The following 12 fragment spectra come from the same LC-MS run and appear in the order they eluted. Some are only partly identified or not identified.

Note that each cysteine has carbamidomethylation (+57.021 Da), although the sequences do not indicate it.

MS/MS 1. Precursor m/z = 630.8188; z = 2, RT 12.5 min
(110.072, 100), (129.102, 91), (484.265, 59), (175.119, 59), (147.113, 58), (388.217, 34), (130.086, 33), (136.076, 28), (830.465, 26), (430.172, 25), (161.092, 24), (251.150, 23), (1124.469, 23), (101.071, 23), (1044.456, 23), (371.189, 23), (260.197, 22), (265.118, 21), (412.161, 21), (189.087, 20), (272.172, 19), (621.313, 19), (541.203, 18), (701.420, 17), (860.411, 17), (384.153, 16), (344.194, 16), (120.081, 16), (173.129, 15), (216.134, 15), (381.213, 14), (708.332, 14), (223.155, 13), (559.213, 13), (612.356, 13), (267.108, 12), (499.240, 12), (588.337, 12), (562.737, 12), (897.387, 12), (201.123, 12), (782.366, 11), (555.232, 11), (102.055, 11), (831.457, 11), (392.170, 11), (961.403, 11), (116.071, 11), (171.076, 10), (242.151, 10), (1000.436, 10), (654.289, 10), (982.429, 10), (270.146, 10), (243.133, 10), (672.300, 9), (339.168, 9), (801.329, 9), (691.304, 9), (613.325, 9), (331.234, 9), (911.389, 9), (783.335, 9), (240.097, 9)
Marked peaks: {"147.113": "y1", "260.197": "y2", "331.234": "y3", "588.337": "y5", "701.420": "y6", "830.465": "y7", "484.265": "y8 2+", "430.172": "b3", "559.213": "b4", "672.300": "b5", "1000.436": "b8", "129.102": "y1-H2O", "130.086": "y1-NH3", "412.161": "b3-H2O", "541.203": "b4-H2O", "654.289": "b5-H2O", "783.335": "b6-H2O", "392.170": "b6-H2O 2+", "911.389": "b7-H2O", "982.429": "b8-H2O", "102.055": "a1", "265.118": "a2", "621.313": "p-H2O 2+", "243.133": "EI internal", "267.108": "HE internal", "101.071": "Imm-Q", "110.072": "Imm-H", "136.076": "Imm-Y"}
Candidates: {"EYHEIEQAIK with an M+1 precursor": "99%"}
Modifications: none | Explained intensity: 55% | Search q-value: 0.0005 | Observed mass: 1259.623 Da (M+1 peak)

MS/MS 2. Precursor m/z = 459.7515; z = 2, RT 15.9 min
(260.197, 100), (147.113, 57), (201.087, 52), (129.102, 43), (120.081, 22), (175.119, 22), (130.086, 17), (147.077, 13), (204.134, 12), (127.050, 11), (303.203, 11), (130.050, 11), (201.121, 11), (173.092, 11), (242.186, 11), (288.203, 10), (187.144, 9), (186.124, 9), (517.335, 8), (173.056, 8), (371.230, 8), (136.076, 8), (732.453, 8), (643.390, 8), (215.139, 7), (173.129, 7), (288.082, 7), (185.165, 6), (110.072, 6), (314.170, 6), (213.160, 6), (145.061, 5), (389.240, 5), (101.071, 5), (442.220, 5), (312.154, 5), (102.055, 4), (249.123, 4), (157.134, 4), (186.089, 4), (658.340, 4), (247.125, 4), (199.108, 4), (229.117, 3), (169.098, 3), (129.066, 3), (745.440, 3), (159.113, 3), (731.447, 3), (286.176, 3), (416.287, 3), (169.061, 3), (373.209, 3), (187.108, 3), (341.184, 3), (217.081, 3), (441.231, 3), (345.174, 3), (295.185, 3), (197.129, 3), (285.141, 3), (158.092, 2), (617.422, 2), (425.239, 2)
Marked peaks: {"147.113": "y1", "204.134": "y2", "303.203": "y3", "416.287": "y4", "517.335": "y5", "745.440": "y7", "173.056": "b2", "288.082": "b3", "129.102": "y1-H2O", "130.086": "y1-NH3", "186.124": "y2-H2O", "187.108": "y2-NH3", "286.176": "y3-NH3", "145.061": "a2", "371.230": "TIVG internal"}
Candidates: {"GDDLTIVGK with an M+1 precursor": "99%"}
Modifications: none | Explained intensity: 31% | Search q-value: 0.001 | Observed mass: 917.488 Da (M+1 peak)

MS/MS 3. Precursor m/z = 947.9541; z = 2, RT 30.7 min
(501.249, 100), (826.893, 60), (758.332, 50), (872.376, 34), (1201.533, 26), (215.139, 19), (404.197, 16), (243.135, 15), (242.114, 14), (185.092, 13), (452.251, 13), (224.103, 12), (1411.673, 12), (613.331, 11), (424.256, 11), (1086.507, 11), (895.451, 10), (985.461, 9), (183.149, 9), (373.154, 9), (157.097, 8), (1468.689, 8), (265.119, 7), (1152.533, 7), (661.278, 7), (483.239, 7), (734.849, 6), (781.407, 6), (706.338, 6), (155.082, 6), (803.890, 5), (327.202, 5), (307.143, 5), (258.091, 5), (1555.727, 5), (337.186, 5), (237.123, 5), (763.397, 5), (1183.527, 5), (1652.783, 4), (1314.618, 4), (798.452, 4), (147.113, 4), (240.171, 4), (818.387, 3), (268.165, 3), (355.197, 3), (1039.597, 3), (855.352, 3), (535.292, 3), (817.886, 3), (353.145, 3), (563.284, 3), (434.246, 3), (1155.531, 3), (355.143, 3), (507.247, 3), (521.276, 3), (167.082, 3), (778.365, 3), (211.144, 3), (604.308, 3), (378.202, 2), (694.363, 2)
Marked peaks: {"147.113": "y1", "307.143": "y2", "404.197": "y3", "501.249": "y4", "661.278": "y5", "758.332": "y6", "872.376": "y7", "985.461": "y8", "1086.507": "y9", "1201.533": "y10", "1314.618": "y11", "1411.673": "y12", "706.338": "y12 2+", "1468.689": "y13", "734.849": "y13 2+", "1555.727": "y14", "778.365": "y14 2+", "1652.783": "y15", "826.893": "y15 2+", "243.135": "b2", "483.239": "y4-H2O", "855.352": "y7-NH3", "1183.527": "y10-H2O", "817.886": "y15-H2O 2+", "563.284": "b6-H2O", "215.139": "a2", "155.082": "GP internal", "157.097": "PS-CO internal", "167.082": "PS-H2O internal", "183.149": "PI-CO internal", "185.092": "PS internal", "211.144": "PI internal", "224.103": "PSG-H2O internal", "242.114": "PSG internal", "258.091": "PC internal", "268.165": "GPI internal", "355.143": "PCP internal", "355.197": "SGPI internal", "452.251": "PSGPI internal", "818.387": "y15-H2O 2+ M+1"}
Candidates: {"LEPSGPIS[Formyl]TINPCPPCK": "70%", "LEPSGPIST[Formyl]INPCPPCK": "20%"}
Observed mass: 1893.894 Da

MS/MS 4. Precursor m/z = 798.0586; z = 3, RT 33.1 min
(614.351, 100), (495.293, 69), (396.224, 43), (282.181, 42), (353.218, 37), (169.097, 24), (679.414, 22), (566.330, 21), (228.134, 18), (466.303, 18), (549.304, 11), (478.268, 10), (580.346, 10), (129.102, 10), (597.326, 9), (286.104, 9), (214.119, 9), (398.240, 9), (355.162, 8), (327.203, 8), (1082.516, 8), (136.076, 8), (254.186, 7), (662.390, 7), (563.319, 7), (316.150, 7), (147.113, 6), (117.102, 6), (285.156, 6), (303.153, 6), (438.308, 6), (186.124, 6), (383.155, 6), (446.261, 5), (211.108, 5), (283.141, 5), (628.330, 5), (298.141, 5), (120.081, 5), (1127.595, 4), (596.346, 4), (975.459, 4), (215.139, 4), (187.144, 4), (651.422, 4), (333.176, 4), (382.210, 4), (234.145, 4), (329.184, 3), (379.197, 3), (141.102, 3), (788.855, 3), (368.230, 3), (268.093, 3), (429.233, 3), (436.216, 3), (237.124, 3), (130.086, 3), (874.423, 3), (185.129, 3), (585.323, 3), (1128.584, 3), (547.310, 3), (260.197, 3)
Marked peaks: {"147.113": "y1", "260.197": "y2", "547.310": "y5", "228.134": "b2", "329.184": "b3", "129.102": "y1-H2O", "130.086": "y1-NH3", "1128.584": "y10-H2O", "211.108": "b2-NH3"}
Candidates: {"VQTLSDVENEEKENIDSEALK with an M+2 precursor": "40%", "VQTLSDVEN[Deamidated]EEKENIDSEALK with an M+1 precursor": "20%", "VQTLSDVENEEKEN[Deamidated]IDSEALK with an M+1 precursor": "10%"}
Observed mass: 2391.154 Da (M+2 peak)

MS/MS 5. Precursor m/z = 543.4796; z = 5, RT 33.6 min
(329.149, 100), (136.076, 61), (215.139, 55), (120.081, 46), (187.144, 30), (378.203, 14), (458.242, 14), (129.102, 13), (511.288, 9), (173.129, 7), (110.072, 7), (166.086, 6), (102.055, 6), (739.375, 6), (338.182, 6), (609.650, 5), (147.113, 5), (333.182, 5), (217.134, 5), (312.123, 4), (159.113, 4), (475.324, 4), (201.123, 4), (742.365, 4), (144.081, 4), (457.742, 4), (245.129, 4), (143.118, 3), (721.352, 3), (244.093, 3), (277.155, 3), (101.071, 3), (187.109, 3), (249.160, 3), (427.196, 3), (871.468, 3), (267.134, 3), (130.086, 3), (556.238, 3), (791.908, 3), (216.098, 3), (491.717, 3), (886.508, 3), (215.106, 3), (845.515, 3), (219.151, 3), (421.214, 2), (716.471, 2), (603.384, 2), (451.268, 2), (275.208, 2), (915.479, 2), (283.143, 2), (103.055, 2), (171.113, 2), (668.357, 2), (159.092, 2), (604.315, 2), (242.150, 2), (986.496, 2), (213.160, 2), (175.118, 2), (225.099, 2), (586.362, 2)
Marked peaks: {"147.113": "y1", "275.208": "y2", "475.324": "y4", "159.113": "y4 3+", "603.384": "y5", "716.471": "y6", "845.515": "y7", "791.908": "y13 2+", "609.650": "y15 3+", "201.123": "b2", "338.182": "b3", "451.268": "b4", "739.375": "b7", "129.102": "y1-H2O", "130.086": "y1-NH3", "586.362": "y5-NH3", "217.134": "b4-H2O 2+", "173.129": "a2", "101.071": "Imm-Q", "102.055": "Imm-E", "110.072": "Imm-H", "120.081": "Imm-F"}
Candidates: {"LSHLSSNFPFVHENEEELQSLKK with an M+1 precursor": "99%"}
Modifications: none | Explained intensity: 27% | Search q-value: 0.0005 | Observed mass: 2712.362 Da (M+1 peak)

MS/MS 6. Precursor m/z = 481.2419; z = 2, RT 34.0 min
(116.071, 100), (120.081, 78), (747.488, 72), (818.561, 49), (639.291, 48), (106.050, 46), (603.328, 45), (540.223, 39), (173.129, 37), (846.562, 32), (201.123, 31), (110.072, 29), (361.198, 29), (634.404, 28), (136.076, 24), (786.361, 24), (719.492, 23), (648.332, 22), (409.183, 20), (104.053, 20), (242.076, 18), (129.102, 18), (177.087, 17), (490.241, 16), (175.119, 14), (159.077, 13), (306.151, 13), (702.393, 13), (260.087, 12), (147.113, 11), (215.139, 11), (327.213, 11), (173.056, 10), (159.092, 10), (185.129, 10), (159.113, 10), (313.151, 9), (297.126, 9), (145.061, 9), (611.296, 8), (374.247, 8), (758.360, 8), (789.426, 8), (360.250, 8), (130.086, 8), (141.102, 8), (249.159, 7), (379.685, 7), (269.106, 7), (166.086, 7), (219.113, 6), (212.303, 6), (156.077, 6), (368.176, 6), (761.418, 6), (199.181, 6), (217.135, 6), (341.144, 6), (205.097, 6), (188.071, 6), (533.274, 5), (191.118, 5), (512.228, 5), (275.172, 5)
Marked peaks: {"175.119": "y1", "361.198": "y2", "490.241": "y3", "603.328": "y4", "702.393": "y5", "789.426": "y6", "173.056": "b2", "260.087": "b3", "242.076": "b3-H2O", "341.144": "b4-H2O", "145.061": "a2", "159.092": "Imm-W"}
Candidates: {"N[Deamidated]GSVLEWR": "98%"}
Modifications: deamidation on N1 | Explained intensity: 16% | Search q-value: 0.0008 | Observed mass: 960.469 Da

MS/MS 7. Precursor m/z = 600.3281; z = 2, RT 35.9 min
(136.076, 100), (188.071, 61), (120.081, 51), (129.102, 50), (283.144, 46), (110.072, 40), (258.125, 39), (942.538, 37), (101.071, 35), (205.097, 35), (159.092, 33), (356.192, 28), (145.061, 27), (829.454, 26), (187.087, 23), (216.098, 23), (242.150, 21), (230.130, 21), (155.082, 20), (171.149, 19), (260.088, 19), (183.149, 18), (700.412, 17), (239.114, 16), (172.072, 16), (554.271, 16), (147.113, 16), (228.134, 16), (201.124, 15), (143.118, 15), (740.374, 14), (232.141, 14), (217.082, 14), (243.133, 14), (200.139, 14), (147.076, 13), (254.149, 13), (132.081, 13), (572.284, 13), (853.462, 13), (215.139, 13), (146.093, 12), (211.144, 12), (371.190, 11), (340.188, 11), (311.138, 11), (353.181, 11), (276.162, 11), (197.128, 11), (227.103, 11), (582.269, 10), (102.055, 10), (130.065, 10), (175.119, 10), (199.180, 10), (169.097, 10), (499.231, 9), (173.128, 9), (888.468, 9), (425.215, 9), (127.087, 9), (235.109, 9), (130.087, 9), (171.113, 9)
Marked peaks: {"175.119": "y1", "232.141": "y2", "700.412": "y6", "829.454": "y7", "942.538": "y8", "258.125": "b2", "230.130": "a2", "101.071": "Imm-Q", "102.055": "Imm-E", "159.092": "Imm-W"}
Candidates: {"AWLEQQLVGR": "75%"}
Observed mass: 1198.642 Da

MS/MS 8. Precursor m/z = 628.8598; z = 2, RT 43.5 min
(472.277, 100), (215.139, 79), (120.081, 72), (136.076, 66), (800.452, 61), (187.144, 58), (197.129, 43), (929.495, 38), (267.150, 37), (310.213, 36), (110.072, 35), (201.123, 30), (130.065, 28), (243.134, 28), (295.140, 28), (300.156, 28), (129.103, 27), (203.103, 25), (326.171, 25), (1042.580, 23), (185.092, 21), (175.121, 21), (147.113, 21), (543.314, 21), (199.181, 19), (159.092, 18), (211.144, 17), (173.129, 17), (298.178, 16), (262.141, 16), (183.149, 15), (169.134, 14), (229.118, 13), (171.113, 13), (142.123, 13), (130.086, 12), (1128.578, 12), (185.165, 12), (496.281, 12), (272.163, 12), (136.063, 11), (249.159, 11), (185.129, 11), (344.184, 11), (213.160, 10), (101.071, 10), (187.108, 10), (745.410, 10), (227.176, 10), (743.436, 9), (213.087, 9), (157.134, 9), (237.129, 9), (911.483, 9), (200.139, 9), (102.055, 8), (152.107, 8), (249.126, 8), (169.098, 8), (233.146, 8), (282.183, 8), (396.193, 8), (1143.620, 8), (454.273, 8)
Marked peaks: {"147.113": "y1", "262.141": "y2", "472.277": "y4", "543.314": "y5", "743.436": "y7", "800.452": "y8", "929.495": "y9", "1042.580": "y10", "1143.620": "y11", "215.139": "b2", "129.103": "y1-H2O", "130.086": "y1-NH3", "911.483": "y9-H2O", "197.129": "b2-H2O", "310.213": "b3-H2O", "496.281": "b5-H2O", "187.144": "a2", "272.163": "ISA internal", "282.183": "APL internal", "300.156": "LEG internal", "326.171": "PLD internal", "344.184": "TLE internal", "102.055": "Imm-E"}
Candidates: {"LTLEGISAPLDK": "99%"}
Modifications: none | Explained intensity: 47% | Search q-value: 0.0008 | Observed mass: 1255.705 Da

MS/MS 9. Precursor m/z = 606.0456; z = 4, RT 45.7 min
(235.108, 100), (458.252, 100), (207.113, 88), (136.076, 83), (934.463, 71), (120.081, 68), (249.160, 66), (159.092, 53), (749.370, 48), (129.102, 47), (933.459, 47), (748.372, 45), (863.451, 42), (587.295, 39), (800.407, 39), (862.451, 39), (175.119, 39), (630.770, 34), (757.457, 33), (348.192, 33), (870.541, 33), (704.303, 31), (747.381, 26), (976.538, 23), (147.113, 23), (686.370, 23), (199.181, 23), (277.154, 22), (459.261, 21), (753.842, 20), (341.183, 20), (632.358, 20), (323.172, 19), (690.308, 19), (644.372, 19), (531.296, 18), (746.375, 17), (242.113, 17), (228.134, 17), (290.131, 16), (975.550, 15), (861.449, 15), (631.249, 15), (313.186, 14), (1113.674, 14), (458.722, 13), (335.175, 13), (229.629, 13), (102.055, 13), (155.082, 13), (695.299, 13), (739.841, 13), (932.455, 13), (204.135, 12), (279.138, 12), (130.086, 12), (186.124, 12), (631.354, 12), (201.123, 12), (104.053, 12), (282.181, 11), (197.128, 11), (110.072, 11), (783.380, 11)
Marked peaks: {"175.119": "y1", "458.252": "y3", "229.629": "y3 2+", "587.295": "y4", "800.407": "y6", "630.770": "b11 2+", "704.303": "b12 2+", "753.842": "b13 2+", "335.175": "y5-NH3 2+", "783.380": "y6-NH3", "235.108": "b4-H2O 2+", "695.299": "b12-H2O 2+", "102.055": "Imm-E", "120.081": "Imm-F", "159.092": "Imm-W"}
Candidates: {"KDDQGKDQETDFVLNVEPWR with an M+2 precursor": "90%"}
Modifications: none | Explained intensity: 32% | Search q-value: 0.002 | Observed mass: 2420.153 Da (M+2 peak)

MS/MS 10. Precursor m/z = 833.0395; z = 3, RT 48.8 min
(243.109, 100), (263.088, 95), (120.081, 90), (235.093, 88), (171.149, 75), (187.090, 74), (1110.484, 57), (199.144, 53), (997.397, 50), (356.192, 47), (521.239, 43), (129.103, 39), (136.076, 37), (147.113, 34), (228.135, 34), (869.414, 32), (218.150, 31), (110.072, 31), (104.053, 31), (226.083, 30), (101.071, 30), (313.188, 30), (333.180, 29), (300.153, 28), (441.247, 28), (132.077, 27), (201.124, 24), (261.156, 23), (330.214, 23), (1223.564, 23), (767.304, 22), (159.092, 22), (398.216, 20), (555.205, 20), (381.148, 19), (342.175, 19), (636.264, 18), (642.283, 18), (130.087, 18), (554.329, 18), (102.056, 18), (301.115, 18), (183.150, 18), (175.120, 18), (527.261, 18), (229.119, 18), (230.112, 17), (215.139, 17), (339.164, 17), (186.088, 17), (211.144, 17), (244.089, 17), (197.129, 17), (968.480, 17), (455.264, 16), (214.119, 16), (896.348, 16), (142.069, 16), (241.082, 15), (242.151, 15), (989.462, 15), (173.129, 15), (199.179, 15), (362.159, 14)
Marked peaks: {"147.113": "y1", "261.156": "y2", "398.216": "y3", "527.261": "y4", "642.283": "y5", "869.414": "y7", "968.480": "y8", "263.088": "b2", "362.159": "b3", "129.103": "y1-H2O", "130.087": "y1-NH3", "235.093": "a2", "301.115": "GQD internal", "101.071": "Imm-Q", "102.056": "Imm-E", "104.053": "Imm-M", "110.072": "Imm-H", "120.081": "Imm-F"}
Candidates: {"MMVQEENAFGQDFVNLDEHNK with an M+2 precursor": "90%"}
Modifications: none | Explained intensity: 33% | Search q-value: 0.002 | Observed mass: 2496.097 Da (M+2 peak)

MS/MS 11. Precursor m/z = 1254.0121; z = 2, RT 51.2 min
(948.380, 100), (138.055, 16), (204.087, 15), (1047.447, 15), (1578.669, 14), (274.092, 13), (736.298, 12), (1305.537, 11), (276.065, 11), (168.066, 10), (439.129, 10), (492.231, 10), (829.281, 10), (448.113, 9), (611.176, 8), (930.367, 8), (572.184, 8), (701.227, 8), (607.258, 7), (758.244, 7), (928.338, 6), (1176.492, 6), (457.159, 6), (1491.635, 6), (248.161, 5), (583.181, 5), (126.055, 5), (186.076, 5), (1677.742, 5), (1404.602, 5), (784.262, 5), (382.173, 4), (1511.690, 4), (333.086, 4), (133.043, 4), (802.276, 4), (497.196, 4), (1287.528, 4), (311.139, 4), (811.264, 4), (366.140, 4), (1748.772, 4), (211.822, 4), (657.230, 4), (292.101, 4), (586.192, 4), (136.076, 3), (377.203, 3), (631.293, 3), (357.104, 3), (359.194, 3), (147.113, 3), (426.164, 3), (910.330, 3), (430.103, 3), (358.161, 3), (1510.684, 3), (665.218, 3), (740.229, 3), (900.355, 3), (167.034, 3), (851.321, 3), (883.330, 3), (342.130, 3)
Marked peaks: {"147.113": "y1", "248.161": "y2", "377.203": "y3", "492.231": "y4", "607.258": "y5", "736.298": "y6", "851.321": "y7", "948.380": "y8", "1047.447": "y9", "1176.492": "y10", "1305.537": "y11", "1404.602": "y12", "1491.635": "y13", "1578.669": "y14", "1677.742": "y15", "1748.772": "y16", "333.086": "b3", "448.113": "b4", "611.176": "b5", "758.244": "b6", "829.281": "b7", "359.194": "y3-H2O", "930.367": "y8-H2O", "1287.528": "y11-H2O", "430.103": "b4-H2O", "740.229": "b6-H2O", "811.264": "b7-H2O", "583.181": "a5", "276.065": "DC internal", "311.139": "YF internal", "342.130": "PDE internal", "358.161": "VEE internal", "426.164": "DYF internal", "439.129": "CDY internal", "457.159": "PDED internal", "572.184": "PDEDD internal", "701.227": "PDEDDE internal", "133.043": "Imm-C(cam)", "136.076": "Imm-Y"}
Candidates: {"GDCDYFAVSSVEEVPDEDDETK with an M+1 precursor": "99%"}
Modifications: only the fixed ones | Explained intensity: 72% | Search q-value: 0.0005 | Observed mass: 2506.010 Da (M+1 peak)

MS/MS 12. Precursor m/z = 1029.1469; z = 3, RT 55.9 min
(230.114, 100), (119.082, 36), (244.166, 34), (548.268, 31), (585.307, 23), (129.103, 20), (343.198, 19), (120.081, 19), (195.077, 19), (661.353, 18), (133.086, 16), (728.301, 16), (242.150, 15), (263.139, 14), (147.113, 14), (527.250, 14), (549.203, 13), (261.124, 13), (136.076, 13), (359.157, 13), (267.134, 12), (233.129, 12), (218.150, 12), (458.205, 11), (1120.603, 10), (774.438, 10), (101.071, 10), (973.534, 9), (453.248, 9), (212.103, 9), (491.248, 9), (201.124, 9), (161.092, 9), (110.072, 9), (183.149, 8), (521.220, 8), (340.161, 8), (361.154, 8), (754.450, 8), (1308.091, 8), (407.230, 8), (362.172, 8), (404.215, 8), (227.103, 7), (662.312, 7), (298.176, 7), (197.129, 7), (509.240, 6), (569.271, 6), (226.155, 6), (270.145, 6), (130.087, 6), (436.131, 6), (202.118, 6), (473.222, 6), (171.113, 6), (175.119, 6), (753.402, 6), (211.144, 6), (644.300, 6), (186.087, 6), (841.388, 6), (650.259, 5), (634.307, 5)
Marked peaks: {"147.113": "y1", "218.150": "y2", "404.215": "y4", "491.248": "y5", "548.268": "y6", "661.353": "y7", "774.438": "y8", "973.534": "y10", "1120.603": "y11", "230.114": "b2", "343.198": "b3", "129.103": "y1-H2O", "130.087": "y1-NH3", "201.124": "y2-NH3", "212.103": "b2-H2O", "453.248": "b4-H2O", "202.118": "a2", "101.071": "Imm-Q", "120.081": "Imm-F", "136.076": "Imm-Y"}
Candidates: {"TQLQGDNYGEEEKEDDIFAQLLGSGEAK with an M+1 precursor": "65%", "TQLQGDN[Deamidated]YGEEEKEDDIFAQLLGSGEAK": "25%"}
Observed mass: 3084.419 Da (M+1 peak)

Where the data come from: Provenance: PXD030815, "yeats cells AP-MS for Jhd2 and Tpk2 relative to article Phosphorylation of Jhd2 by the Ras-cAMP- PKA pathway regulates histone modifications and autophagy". Taxonomy: Saccharomyces cerevisiae. The study asks how glucose availability, via the Ras-cAMP-PKA pathway, regulates histone H3K4 trimethylation through phosphorylation of the demethylase Jhd2 by the PKA subunit Tpk2. Affinity purification-mass spectrometry of tagged Jhd2 and Tpk2 from yeast was used to find interacting proteins and to map Jhd2 phosphorylation sites (S321, S340). Yeast grown in YPD to OD600 1.0; bead-beater lysis; anti-FLAG or IgG bead pull-down of tagged bait; on-bead reduction, alkylation, trypsin digestion; C18 desalting; nanoLC (PepMap C18, 70 min gradient) on Q Exactive HF, DDA; Proteome Discoverer search with phosphosites. Sample conditions: material: affinity-purified protein complexes from cell lysate; medium: YPD rich medium; time: grown to OD600 1.0; extract: anti-FLAG or IgG bead affinity purification, on-bead trypsin digest. The enzyme used for digestion was trypsin. Instrument: Q Exactive HF (fragmentation by HCD).